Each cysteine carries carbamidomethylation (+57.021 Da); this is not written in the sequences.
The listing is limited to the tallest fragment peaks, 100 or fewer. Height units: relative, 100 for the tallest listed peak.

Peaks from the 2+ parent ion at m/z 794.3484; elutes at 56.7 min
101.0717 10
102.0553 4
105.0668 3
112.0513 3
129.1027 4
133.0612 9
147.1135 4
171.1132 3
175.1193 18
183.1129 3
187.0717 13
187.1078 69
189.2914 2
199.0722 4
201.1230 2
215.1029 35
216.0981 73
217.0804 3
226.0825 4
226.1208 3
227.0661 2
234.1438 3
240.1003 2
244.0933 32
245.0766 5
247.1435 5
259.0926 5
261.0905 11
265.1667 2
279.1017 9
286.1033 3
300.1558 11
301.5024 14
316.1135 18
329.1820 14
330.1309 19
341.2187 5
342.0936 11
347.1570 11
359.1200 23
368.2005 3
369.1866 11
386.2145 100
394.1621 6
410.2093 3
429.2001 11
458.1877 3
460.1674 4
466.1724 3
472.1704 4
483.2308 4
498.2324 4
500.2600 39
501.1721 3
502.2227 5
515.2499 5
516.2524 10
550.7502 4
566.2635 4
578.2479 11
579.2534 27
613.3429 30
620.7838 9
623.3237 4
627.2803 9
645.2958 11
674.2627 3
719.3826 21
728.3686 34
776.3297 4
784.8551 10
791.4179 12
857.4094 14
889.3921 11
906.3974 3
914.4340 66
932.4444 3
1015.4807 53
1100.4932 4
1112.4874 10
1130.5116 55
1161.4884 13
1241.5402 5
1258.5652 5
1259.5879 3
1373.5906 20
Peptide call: DVDQDTGEDLNPNR
Estimated probability: 0.99
Share of listed intensity explained: 67%; Neutral mass: 1586.682 Da; Order taken from the database: D1-V2, P12-N13
Peaks accounted for: {"y1 +R": 175.1193, "y3 +PN": 386.2145, "y4 +N": 500.2600, "y5 +L": 613.3429, "y6 +D": 728.3686, "y7 +E": 857.4094, "y8 +G": 914.4340, "y9 +T": 1015.4807, "y10 +D": 1130.5116, "y11 +Q": 1258.5652, "y12 +D": 1373.5906, "b2 +DV": 215.1029, "b3 +D": 330.1309, "b4 +Q": 458.1877, "b6 +DT": 674.2627, "y3-NH3": 369.1866, "y4-NH3": 483.2308, "y10-H2O": 1112.4874, "y11-NH3": 1241.5402, "y11-H2O 2+": 620.7838, "a2": 187.1078, "internal GE": 187.0717, "internal DT-H2O": 199.0722, "internal DQ-CO": 216.0981, "internal DT": 217.0804, "internal ED-H2O": 227.0661, "internal DQ": 244.0933, "internal ED": 245.0766, "internal DQD": 359.1200, "internal DQDT": 460.1674, "imm Q": 101.0717, "imm E": 102.0553}

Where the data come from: The sample: organism: Gallus gallus; fraction: high-pH fraction 7. Proteolysis was carried out with trypsin. Mass spectrometer: Q Exactive. Fragmentation method: HCD.